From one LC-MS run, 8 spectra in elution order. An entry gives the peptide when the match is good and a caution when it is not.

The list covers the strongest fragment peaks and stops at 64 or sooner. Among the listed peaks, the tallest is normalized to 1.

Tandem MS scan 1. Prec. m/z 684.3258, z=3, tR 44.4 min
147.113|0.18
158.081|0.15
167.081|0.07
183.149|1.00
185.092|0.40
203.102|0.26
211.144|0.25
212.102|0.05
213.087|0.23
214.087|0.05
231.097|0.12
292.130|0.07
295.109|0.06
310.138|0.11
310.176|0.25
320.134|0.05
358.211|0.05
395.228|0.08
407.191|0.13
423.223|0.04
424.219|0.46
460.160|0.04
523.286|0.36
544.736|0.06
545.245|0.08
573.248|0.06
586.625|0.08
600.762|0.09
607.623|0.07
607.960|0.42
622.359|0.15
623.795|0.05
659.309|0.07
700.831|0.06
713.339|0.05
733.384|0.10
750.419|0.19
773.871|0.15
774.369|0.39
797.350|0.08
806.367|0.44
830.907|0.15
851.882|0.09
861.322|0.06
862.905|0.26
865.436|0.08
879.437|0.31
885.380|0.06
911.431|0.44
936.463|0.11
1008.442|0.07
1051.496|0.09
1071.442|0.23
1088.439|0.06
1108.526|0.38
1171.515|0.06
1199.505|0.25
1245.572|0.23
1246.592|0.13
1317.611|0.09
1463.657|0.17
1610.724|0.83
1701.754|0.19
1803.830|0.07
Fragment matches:
- 147.11: y1 +K
- 310.18: y2 +Y
- 424.22: y3 +N
- 523.29: y4 +V
- 622.36: y5 +V
- 750.42: y6 +Q
- 865.44: y7 +D
- 936.46: y8 +A
- 1051.50: y9 +D
- 1108.53: y10 +G
- 1245.57: y11 +H
- 1463.66: y13 +M[Oxidation]A
- 1610.72: y14 +F
- 607.62: y16³⁺ +PI
- 231.10: b2 +ET
- 806.37: b7
- 407.19: y3-NH3
- 733.38: y6-NH3
- 797.35: y14-NH3²⁺
- 1803.83: y16-NH3
- 213.09: b2-H2O
- 310.14: b3-H2O
- 423.22: b4-H2O
- 879.44: b8-CH4SO
- 203.10: a2
- 183.15: internal PI-CO
- 211.14: internal PI
- 295.11: internal FM[Oxidation]
- 358.21: internal PIF
- 713.34: internal PIFM[Oxidation]AH
Proposed peptide: ETPIFM[Oxidation]AHGDADQVVNYK
How sure: 0.99
Mods: oxidation on M6

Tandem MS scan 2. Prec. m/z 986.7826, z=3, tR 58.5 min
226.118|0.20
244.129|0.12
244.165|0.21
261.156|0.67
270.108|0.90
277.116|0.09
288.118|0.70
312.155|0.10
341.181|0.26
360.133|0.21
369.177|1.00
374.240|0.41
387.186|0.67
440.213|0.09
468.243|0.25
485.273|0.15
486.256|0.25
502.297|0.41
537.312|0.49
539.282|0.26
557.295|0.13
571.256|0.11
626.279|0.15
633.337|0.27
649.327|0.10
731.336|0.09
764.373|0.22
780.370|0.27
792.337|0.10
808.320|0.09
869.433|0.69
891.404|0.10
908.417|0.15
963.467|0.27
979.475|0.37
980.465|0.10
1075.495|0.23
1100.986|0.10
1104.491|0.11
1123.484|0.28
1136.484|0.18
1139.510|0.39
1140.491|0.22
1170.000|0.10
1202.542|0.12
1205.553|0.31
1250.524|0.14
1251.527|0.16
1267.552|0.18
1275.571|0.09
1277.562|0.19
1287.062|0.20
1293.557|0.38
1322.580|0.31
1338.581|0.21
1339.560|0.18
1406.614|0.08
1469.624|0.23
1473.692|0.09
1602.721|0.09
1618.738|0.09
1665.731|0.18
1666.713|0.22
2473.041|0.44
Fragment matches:
- 261.16: y2 +NK
- 374.24: y3 +L
- 502.30: y4 +Q
- 633.34: y5 +M
- 780.37: y6 +M[Oxidation]
- 908.42: y7 +Q
- 979.48: y8 +A
- 1139.51: y9 +C[Carbamidomethyl]
- 1267.55: y10 +Q
- 1338.58: y11 +A
- 1469.62: y12 +M
- 1665.73: y14 +PV
- 2473.04: y22
- 288.12: b3 +GET
- 387.19: b4 +V
- 486.26: b5 +V
- 557.30: b6 +A
- 1293.56: b13
- 1406.61: b26²⁺
- 244.13: y2-NH3
- 485.27: y4-NH3
- 891.40: y7-NH3
- 1075.50: y9-CH4SO
- 1250.52: y10-NH3
- 1277.56: y23-H2O²⁺
- 270.11: b3-H2O
- 369.18: b4-H2O
- 468.24: b5-H2O
- 539.28: b6-H2O
- 1275.57: b13-H2O
- 1602.72: b16-H2O
- 312.16: internal DPV
- 341.18: internal KDP
- 360.13: internal AQC[Carbamidomethyl]
- 1251.53: y10-NH3 isotope
Proposed peptide: GETVVAMASM[Oxidation]GKDPVMAQC[Carbamidomethyl]AQM[Oxidation]MQLNK
How sure: 0.50
Not ruled out: GETVVAM[Oxidation]ASMGKDPVMAQC[Carbamidomethyl]AQM[Oxidation]MQLNK, probability 0.35; GETVVAMASM[Oxidation]GKDPVMAQC[Carbamidomethyl]AQMM[Oxidation]QLNK, probability 0.10; GETVVAM[Oxidation]ASMGKDPVMAQC[Carbamidomethyl]AQMM[Oxidation]QLNK, probability 0.05

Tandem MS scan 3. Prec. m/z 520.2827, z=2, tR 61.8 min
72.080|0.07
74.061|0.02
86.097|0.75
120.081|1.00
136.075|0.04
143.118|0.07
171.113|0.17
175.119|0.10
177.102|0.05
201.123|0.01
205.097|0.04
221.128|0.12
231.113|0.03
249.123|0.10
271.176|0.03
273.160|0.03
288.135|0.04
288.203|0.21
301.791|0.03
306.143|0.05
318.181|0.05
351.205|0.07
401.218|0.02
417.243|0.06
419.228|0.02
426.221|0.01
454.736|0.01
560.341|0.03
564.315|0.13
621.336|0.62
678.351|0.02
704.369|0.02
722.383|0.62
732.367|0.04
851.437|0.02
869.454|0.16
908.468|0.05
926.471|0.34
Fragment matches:
- 175.12: y1 +R
- 288.20: y2 +I
- 417.24: y3 +E
- 564.32: y4 +F
- 621.34: y5 +G
- 722.38: y6 +T
- 869.45: y7 +F
- 926.47: y8 +G
- 171.11: b2 +LG
- 318.18: b3 +F
- 419.23: b4 +T
- 271.18: y2-NH3
- 704.37: y6-H2O
- 851.44: y7-H2O
- 426.22: y7-H2O²⁺
- 908.47: y8-H2O
- 454.74: y8-H2O²⁺
- 401.22: b4-H2O
- 143.12: a2
- 177.10: internal GF-CO
- 205.10: internal GF
- 221.13: internal FT-CO
- 231.11: internal FT-H2O
- 249.12: internal FT
- 288.14: internal GFT-H2O
- 306.14: internal GFT
- 74.06: imm. T
- 86.10: imm. L/I
- 120.08: imm. F
Proposed peptide: LGFTGFEIR
How sure: 0.99
Mods: none

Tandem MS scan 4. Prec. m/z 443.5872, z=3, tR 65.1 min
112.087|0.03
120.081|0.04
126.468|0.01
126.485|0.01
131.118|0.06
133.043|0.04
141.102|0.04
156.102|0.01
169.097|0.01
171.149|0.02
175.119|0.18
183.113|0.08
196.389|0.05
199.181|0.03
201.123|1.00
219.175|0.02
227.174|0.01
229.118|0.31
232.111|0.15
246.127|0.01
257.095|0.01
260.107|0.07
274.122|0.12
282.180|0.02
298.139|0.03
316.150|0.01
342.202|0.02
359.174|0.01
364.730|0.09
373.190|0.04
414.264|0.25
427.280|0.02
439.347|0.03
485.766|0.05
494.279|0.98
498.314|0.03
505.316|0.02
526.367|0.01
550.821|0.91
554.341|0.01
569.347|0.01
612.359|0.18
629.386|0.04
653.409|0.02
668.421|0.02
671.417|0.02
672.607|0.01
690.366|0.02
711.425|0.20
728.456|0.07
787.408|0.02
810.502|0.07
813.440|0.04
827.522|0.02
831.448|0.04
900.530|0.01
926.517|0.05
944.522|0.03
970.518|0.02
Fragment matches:
- 175.12: y1 +R
- 629.39: y5
- 728.46: y6 +V
- 364.73: y6²⁺
- 827.52: y7 +V
- 414.26: y7²⁺
- 494.28: y8²⁺ +C[Carbamidomethyl]
- 550.82: y9²⁺ +L
- 229.12: b2 +DL
- 342.20: b3 +L
- 427.28: y3-NH3
- 498.31: y4-NH3
- 612.36: y5-NH3
- 711.43: y6-NH3
- 970.52: y8-NH3
- 485.77: y8-NH3²⁺
- 201.12: a2
- 199.18: internal LL-CO
- 227.17: internal LL
- 232.11: internal C[Carbamidomethyl]V-CO
- 246.13: internal LC[Carbamidomethyl]-CO
- 260.11: internal C[Carbamidomethyl]V
- 274.12: internal LC[Carbamidomethyl]
- 359.17: internal C[Carbamidomethyl]VV
- 373.19: internal LC[Carbamidomethyl]V
- 112.09: imm. R-NH3
- 133.04: imm. C(cam)
Proposed peptide: DLLC[Carbamidomethyl]VVNALRR
How sure: 0.99
Mods: carbamidomethylation on C4

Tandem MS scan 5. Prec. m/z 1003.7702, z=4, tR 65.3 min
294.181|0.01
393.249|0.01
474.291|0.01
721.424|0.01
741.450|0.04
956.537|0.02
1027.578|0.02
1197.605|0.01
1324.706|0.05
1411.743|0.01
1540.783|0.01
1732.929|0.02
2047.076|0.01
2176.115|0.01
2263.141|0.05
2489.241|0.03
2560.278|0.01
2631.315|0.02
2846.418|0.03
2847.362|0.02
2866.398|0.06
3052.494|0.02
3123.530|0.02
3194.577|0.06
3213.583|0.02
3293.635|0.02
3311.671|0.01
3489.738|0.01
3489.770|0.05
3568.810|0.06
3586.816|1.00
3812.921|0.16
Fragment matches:
- 474.29: y4
- 741.45: y7 +PAV
- 956.54: y9 +SQ
- 1027.58: y10 +A
- 1324.71: y13 +PEA
- 1411.74: y14 +S
- 1540.78: y15 +E
- 2866.40: y27
- 3052.49: y29 +SV
- 3123.53: y30 +A
- 3194.58: y31 +A
- 3293.64: y32 +V
- 3489.77: y34 +PV
- 3586.82: y35 +P
- 3812.92: y37 +PE
- 3568.81: y35-H2O
- 294.18: internal PPV
- 393.25: internal PPVV
Proposed peptide: AQPEPPVVAASVPSEVRDSLQKADESPEAASQPAVVVEK
How sure: 0.90
Mods: none

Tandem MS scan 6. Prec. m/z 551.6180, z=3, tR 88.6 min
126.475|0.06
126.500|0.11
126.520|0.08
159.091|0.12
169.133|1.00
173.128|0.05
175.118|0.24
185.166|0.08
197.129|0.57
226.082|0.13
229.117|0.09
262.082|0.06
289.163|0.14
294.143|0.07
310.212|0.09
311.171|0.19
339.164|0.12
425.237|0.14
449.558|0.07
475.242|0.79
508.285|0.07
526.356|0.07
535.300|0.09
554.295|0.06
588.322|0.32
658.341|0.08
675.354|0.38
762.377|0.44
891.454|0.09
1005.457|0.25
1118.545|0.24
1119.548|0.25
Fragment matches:
- 175.12: y1 +R
- 289.16: y2 +N
- 475.24: y3 +W
- 588.32: y4 +L
- 675.35: y5 +S
- 762.38: y6 +S
- 1005.46: y8 +DQ
- 1118.55: y9 +I
- 226.08: b2 +[Gln->pyro-Glu]-QN
- 339.16: b3 +L
- 891.45: b8
- 658.34: y5-NH3
- 311.17: a3
- 169.13: internal PV-CO
- 197.13: internal PV
- 229.12: internal ID
- 310.21: internal LPV
- 425.24: internal PVID
- 159.09: imm. W
- 1119.55: y9 isotope
Proposed peptide: [Gln->pyro-Glu]-QNLPVIDQSSLWNR
How sure: 0.99
Mods: cyclisation to pyroglutamate on the N-terminus

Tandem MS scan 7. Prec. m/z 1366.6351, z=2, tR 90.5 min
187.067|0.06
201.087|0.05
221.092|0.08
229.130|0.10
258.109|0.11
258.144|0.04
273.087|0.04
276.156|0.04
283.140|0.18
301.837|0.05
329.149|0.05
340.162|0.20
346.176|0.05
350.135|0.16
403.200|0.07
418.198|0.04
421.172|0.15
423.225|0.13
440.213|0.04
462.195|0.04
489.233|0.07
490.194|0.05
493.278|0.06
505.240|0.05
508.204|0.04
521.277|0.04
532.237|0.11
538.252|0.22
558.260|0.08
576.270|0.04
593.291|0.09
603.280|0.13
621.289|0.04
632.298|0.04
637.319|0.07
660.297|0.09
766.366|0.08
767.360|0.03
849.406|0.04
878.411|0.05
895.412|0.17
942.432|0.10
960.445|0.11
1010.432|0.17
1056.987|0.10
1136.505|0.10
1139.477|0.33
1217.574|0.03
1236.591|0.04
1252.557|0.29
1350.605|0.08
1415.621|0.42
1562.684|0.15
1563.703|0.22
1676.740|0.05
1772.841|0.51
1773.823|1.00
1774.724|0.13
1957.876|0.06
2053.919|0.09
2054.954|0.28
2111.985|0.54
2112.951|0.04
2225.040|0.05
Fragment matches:
- 276.16: y2 +EK
- 423.23: y3 +F
- 538.25: y4 +D
- 637.32: y5 +V
- 766.37: y6 +E
- 895.41: y7 +E
- 1010.43: y8 +D
- 1139.48: y9 +E
- 1252.56: y10 +I
- 1415.62: y11 +Y
- 1562.68: y12 +F
- 1772.84: y14 +PL
- 2054.95: y17 +PGQ
- 2111.99: y18 +G
- 221.09: b2 +YG
- 350.14: b3 +E
- 421.17: b4 +A
- 508.20: b5 +S
- 621.29: b6 +I
- 960.45: b10
- 258.14: y2-H2O
- 878.41: y14-NH3²⁺
- 490.19: b5-H2O
- 603.28: b6-H2O
- 660.30: b7-H2O
- 942.43: b10-H2O
- 593.29: a6
- 201.09: internal EA
- 258.11: internal GEA
- 283.14: internal PGQ
- 340.16: internal GPGQ
- 493.28: internal PGQPL
- 521.28: internal PLFY
Proposed peptide: YGEASIGPGQPLFYIEDEEVDFEK
How sure: 0.99
Mods: none

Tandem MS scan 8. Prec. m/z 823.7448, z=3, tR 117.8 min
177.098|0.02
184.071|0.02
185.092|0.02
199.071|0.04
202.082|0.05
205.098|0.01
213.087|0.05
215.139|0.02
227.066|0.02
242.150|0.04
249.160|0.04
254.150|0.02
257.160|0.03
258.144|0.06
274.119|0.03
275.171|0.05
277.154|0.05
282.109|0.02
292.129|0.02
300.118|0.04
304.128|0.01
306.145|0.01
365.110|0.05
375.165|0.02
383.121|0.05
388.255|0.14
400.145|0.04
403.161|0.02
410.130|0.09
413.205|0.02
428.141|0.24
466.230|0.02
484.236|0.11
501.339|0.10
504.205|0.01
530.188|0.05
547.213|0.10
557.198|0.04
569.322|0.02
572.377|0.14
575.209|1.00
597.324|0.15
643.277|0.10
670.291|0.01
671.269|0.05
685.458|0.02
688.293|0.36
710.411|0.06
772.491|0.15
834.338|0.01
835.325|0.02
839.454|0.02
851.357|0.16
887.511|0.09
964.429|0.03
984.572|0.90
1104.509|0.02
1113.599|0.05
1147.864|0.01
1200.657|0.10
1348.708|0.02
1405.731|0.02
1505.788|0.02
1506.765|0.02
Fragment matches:
- 275.17: y2 +QK
- 388.26: y3 +I
- 501.34: y4 +I
- 572.38: y5 +A
- 685.46: y6 +L
- 772.49: y7 +S
- 887.51: y8 +D
- 984.57: y9 +P
- 1505.79: y14
- 227.07: b2 +[Gln->pyro-Glu]-QD
- 428.14: b4 +SN
- 575.21: b5 +F
- 688.29: b6 +L
- 851.36: b7 +Y
- 257.16: y2-H2O
- 258.14: y2-NH3
- 410.13: b4-H2O
- 557.20: b5-H2O
- 671.27: b6-NH3
- 834.34: b7-NH3
- 1104.51: b10-H2O
- 199.07: a2
- 400.15: a4
- 547.21: a5
- 184.07: internal SN-H2O
- 185.09: internal PD-CO
- 202.08: internal SN
- 205.10: internal GF
- 213.09: internal PD
- 215.14: internal LT
- 242.15: internal IQ
- 249.16: internal LY-CO
- 274.12: internal GFS-H2O
- 277.15: internal LY
- 282.11: internal PDS-H2O
- 292.13: internal GFS
- 300.12: internal PDS
- 306.15: internal TGF
- 413.21: internal PDSL
- 597.32: internal PDSLAI
Proposed peptide: [Gln->pyro-Glu]-QDSNFLYLTGFSEPDSLAIIQK
How sure: 0.99
Mods: cyclisation to pyroglutamate on the N-terminus

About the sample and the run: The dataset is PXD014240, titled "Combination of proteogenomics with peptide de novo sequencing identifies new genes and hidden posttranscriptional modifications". Sample species: Sordaria macrospora. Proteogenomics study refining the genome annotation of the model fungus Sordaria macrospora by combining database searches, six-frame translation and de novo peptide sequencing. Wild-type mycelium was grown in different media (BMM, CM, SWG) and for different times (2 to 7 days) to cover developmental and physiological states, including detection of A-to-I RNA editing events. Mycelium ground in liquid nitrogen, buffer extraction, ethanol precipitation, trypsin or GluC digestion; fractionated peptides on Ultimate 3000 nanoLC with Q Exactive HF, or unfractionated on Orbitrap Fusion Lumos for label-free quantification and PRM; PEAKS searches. Conditions of this sample: strain: R19027 (wild type); genotype: wild type; genome: PRJNA391581; material: mycelium; time: 7 days; medium: BMM liquid medium; method: trypsin digestion, pH 8. Protease: trypsin.